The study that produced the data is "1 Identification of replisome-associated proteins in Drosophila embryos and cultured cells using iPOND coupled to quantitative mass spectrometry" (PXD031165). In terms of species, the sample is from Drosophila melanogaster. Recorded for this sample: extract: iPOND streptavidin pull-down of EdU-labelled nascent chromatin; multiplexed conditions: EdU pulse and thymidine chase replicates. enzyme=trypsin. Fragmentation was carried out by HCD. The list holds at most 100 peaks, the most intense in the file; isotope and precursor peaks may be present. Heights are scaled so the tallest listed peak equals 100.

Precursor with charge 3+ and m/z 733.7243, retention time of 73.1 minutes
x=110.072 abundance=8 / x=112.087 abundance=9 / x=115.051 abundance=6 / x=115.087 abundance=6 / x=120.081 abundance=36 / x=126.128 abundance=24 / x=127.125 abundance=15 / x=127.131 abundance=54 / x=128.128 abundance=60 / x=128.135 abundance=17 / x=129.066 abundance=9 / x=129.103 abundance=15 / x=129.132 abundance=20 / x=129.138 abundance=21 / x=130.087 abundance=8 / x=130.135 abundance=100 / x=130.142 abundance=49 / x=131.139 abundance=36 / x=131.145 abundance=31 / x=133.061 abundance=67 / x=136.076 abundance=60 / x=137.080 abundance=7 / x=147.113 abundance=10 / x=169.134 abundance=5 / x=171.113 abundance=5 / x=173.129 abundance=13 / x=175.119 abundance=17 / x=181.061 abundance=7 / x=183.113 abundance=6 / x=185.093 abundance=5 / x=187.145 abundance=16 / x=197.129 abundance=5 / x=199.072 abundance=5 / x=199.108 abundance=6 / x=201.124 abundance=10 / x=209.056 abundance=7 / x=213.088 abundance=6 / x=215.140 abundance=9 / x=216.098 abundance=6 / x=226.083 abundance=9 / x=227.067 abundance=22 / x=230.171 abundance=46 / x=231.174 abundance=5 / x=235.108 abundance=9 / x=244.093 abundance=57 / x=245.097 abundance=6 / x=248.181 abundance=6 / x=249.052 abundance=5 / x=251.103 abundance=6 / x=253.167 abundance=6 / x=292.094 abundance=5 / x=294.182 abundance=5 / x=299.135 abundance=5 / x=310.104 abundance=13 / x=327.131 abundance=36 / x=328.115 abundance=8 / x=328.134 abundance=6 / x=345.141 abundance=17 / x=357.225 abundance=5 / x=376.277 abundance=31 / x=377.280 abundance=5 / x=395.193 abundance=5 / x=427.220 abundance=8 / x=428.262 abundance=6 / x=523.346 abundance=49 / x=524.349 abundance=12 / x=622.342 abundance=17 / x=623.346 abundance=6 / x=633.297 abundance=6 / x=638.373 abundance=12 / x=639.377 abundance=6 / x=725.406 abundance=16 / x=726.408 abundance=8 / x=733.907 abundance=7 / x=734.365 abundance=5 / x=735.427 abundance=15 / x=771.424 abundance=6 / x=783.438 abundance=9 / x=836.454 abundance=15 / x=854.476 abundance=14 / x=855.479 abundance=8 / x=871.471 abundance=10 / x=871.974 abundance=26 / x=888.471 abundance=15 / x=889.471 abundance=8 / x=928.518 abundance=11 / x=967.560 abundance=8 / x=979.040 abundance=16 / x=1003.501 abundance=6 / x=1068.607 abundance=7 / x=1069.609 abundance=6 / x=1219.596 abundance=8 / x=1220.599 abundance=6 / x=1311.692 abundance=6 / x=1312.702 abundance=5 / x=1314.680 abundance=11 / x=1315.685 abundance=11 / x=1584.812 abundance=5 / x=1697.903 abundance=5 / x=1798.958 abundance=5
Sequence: DQTLASLRPTLDYSDFK[TMT6plex]
How sure: firm
Chemical formula: C95[13C]4H156N23[15N]O32
Theoretical neutral mass: 2198.1422 Da
Error: +4.0 ppm
Share of listed intensity explained: 66%
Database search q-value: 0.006
Source protein: Trifunctional enzyme subunit alpha, mitochondrial (Mtpalpha, Q9V397)
Position in protein: 435-451
Neutral mass: 2198.151 Da
Order taken from the database: D1-Q2, A5-R8, P9-L11
Annotation: y1 +K[TMT6plex] at 376.277 | y2 +F at 523.346 | y3 +D at 638.373 | y4 +S at 725.406 | y5 +Y at 888.471 | y6 +D at 1003.501 | y9 +PTL at 1314.680 | y13^2 at 871.471 | b2 +DQ at 244.093 | b3 +T at 345.141 | b12 at 1311.692 | y11-H2O^2 at 783.438 | b2-H2O at 226.083 | b2-NH3 at 227.067 | b3-H2O at 327.131 | b3-NH3 at 328.115 | a2 at 216.098 | internal SLR at 357.225 | internal PTLD at 427.220 | internal ASLR at 428.262 | imm. R-NH3 at 112.087 | imm. F at 120.081 | imm. Y at 136.076 | intact tag at 230.171 | reporter at 126.128 | reporter at 127.125 | reporter at 127.131 | reporter at 128.128 | reporter at 128.135 | reporter at 129.132 | reporter at 129.138 | reporter at 130.135 | reporter at 130.142 | reporter at 131.139 | reporter at 131.145 | imm. Y 13C at 137.080 | intact tag 13C at 231.174 | b2 13C at 245.097 | b3-H2O 13C at 328.134 | y1 13C at 377.280 | y2 13C at 524.349 | y3 13C at 639.377 | y4 13C at 726.408 | y5 13C at 889.471 | b12 13C at 1312.702 | y9 13C at 1315.685